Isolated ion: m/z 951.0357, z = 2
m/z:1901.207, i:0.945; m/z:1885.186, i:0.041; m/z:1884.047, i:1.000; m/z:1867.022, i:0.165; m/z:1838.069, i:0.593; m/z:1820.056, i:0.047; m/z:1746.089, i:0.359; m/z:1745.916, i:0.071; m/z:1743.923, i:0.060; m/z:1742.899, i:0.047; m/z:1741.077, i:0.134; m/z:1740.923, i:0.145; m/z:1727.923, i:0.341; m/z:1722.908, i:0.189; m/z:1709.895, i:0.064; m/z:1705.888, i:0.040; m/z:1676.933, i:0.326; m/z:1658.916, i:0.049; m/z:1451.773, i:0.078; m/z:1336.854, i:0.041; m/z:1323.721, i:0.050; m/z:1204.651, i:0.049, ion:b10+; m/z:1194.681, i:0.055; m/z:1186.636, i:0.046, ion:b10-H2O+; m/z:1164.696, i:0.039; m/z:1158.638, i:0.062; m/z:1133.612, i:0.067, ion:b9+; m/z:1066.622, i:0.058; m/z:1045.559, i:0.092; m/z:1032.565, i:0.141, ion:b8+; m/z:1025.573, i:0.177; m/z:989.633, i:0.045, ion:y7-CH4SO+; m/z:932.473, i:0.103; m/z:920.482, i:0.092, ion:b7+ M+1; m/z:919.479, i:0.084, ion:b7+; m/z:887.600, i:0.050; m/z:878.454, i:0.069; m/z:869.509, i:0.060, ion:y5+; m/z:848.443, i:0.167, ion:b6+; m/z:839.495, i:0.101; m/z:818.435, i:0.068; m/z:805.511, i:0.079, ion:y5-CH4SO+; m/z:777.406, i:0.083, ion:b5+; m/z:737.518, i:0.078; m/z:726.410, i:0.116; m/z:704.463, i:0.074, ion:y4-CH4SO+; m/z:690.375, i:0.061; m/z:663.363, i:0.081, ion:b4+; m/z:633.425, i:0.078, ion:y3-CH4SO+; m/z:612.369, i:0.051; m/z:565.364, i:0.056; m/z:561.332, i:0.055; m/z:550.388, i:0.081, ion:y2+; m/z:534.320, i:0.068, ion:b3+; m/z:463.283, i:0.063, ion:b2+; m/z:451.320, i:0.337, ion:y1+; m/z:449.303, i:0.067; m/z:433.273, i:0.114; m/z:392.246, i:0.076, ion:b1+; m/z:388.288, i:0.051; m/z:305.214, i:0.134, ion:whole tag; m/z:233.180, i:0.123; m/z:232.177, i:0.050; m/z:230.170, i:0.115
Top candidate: [TMTpro]-SAAENAALTAM[Oxidation]VK[TMTpro], 99%
Mods: a TMTpro tag on the N-terminus, oxidation on M11 and a TMTpro tag on K13; Formula: C69[13C]14H143N17[15N]4O26S; Bond coverage: 12 of 12; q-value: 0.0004; From protein: Mannose-binding protein-like (LOC112540368, A0A9F5IUA9); Observed mass: 1900.057 Da; Residues the ladder does not order: none

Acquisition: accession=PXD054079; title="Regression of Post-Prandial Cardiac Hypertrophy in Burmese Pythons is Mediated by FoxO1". This sample is of Python bivittatus origin. Sample details: material: heart ventricle tissue; mixed: pooled feeding timepoints (TMT multiplex). enzyme=trypsin. Which instrument? Q Exactive HF-X. Fragments with a clear isotope pattern were recalculated as singly charged ions.